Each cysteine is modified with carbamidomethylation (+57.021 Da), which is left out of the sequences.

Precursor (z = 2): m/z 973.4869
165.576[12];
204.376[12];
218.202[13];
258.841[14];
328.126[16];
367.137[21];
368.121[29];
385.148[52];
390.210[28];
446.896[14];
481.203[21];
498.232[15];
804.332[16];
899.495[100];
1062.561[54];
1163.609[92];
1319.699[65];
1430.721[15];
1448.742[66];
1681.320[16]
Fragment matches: 390.210 [y3 +TNR] | 899.495 [y8] | 1062.561 [y9 +Y] | 1163.609 [y10 +T] | 1319.699 [y12 +GV] | 1448.742 [y13 +E] | 328.126 [b3 +[Acetyl]-NNG] | 385.148 [b4 +G] | 498.232 [b5 +I] | 1430.721 [y13-H2O] | 367.137 [b4-H2O] | 368.121 [b4-NH3] | 481.203 [b5-NH3]
Leading candidate: [Acetyl]-NNGGIEGVTYPILADTNR (prob. 35%)

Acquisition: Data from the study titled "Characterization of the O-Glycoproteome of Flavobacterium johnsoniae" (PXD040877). The sample under study is from Flavobacterium johnsoniae UW101. Conditions of this sample: strain: UW101; extract: SDS-PAGE gel bands, trypsin digest. Digestion protease: trypsin. Spectrometer: Orbitrap Fusion Lumos.